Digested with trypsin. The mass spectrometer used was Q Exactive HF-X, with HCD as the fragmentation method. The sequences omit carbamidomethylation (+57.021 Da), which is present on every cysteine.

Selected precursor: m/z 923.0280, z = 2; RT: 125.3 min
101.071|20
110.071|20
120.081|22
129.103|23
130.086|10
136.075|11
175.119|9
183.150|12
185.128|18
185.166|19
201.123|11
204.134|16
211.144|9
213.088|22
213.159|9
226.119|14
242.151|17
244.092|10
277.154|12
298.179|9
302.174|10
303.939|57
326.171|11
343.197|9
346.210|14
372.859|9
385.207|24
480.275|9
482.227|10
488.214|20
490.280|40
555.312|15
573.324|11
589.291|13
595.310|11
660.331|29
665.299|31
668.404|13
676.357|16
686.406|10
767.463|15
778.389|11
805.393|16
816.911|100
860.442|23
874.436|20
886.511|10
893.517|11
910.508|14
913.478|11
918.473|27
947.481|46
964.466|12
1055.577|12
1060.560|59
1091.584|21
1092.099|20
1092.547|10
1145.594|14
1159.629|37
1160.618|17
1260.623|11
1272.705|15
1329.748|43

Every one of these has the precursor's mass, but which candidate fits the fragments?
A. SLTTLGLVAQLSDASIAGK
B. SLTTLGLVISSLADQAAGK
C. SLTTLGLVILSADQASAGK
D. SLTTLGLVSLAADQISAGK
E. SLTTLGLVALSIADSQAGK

Answer: B
A count of matched b and y ions gives 9 for A, 14 for B, 10 for C, 10 for D and 9 for E.

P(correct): 90%
Identified fragments:
- 1060.560: y11
- 947.481: y10
- 1329.748: y14
- 1159.629: y12
- 660.331: y7
- 385.207: b4-H2O
- 860.442: y9
- 129.103: y1-H2O
- 101.071: immonium Q
- 204.134: y2
- 1272.705: y13
- 555.312: b6-H2O
- 767.463: b8-H2O
- 346.210: y4
- 589.291: y6
- 668.404: b7-H2O
- 573.324: b6
- 201.123: b2
- 686.406: b7
- 302.174: b3
- 130.086: y1-NH3